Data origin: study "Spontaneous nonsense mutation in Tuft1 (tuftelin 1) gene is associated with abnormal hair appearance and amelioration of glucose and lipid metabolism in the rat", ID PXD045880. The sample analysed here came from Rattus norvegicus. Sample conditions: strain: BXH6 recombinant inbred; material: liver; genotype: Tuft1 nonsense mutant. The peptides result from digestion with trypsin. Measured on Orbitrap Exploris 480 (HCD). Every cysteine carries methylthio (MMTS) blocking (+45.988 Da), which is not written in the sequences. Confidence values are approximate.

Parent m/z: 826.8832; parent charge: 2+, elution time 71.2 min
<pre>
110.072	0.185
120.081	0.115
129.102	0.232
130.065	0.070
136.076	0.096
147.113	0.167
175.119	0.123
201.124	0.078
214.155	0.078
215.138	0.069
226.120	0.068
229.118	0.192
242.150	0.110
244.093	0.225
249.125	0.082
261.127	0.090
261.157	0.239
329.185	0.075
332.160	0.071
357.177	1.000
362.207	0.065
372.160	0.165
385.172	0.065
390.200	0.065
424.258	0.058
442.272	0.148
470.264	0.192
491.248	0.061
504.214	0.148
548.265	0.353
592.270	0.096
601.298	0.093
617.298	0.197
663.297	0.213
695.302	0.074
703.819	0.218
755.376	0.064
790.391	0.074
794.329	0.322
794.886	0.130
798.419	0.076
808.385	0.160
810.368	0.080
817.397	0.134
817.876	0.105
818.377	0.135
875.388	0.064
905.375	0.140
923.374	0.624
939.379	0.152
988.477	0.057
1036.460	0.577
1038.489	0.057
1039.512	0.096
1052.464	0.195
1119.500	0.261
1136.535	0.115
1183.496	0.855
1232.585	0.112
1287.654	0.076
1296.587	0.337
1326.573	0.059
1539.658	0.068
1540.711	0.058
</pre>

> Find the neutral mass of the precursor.
1651.752 Da, where the mass equals 2 times (m/z − 1.00728).

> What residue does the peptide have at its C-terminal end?
That is lysine (K).

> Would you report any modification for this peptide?
Yes. Modification entry: oxidation on M5.

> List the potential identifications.
IDQLM(+15.99)IEMDGTENK (0.99)

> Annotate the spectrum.
129.10 [y1-H2O] | 147.11 [y1] | 201.12 [a2] | 214.16 [int QL-CO] | 229.12 [b2] | 242.15 [int QL] | 244.09 [int DQ] | 261.13 [int LM(+15.99)] | 261.16 [y2] | 329.19 [a3] | 357.18 [b3] | 390.20 [y3] | 470.26 [b4] | 491.25 [y4] | 504.21 [int DQLM(+15.99)] | 548.27 [y5] | 617.30 [b5] | 663.30 [y6] | 703.82 [y12-H2O^2] | 794.33 [y7] | 794.89 [precursor-CH4SO^2] | 817.88 [precursor-H2O^2] | 818.38 [precursor-NH3^2] | 905.38 [y8-H2O] | 923.37 [y8] | 1036.46 [y9] | 1119.50 [y10-CH4SO] | 1183.50 [y10] | 1232.59 [y11-CH4SO] | 1296.59 [y11] | 1539.66 [y13]